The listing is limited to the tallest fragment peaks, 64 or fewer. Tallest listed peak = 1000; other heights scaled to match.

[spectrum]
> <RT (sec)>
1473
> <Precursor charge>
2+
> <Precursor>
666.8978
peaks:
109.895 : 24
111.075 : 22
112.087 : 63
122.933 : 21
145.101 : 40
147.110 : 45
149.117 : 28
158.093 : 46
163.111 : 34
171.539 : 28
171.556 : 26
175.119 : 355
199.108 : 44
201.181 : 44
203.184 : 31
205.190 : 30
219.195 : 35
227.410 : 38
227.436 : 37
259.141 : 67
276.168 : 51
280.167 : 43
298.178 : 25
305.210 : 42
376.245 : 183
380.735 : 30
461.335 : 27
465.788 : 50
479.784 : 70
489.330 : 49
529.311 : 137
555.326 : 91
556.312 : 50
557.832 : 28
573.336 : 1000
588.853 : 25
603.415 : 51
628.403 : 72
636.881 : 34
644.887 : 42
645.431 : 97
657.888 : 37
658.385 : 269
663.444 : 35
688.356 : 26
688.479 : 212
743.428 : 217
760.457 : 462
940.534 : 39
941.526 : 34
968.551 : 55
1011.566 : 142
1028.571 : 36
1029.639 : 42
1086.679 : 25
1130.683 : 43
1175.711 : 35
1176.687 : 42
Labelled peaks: 573.336 [y5+] | 760.457 [b4+] | 175.119 [y1+] | 658.385 [p-NH3++] | 743.428 [b4-NH3+] | 376.245 [b1+] | 529.311 [b7++] | 645.431 [b3+] | 555.326 [y5-H2O+] | 628.403 [b3-NH3+] | 479.784 [b6++] | 259.141 [y2-NH3+] | 112.087 [imm R-NH3] | 276.168 [y2+] | 556.312 [y5-NH3+] | 489.330 [b2+] | 158.093 [y1-NH3+] | 199.108 [internal PT] | 305.210 [cleaved tag] | 940.534 [b6-H2O+] | 657.888 [p-H2O++] | 941.526 [b6-NH3+] | 380.735 [b4++] | 461.335 [a2+] | 688.356 [y6+]
Top candidate: (itraq8)-ALRDPTVTR (0.99)
Modifications: an iTRAQ 8-plex tag on the N-terminus; Mass error: -1.3 ppm; Cleavages seen: 7 of 8; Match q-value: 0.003; Measured neutral mass: 1331.781 Da; Residues the ladder does not order: P5-T6

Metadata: Sample species: Capra hircus. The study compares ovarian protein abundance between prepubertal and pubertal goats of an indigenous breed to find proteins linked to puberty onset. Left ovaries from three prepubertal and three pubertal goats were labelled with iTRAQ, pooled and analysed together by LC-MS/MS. Sample details: strain: Anhui white goat; material: ovary; itraq mix: prepubertal and pubertal ovaries. Proteins were cut into peptides with trypsin. Which instrument? Q Exactive HF.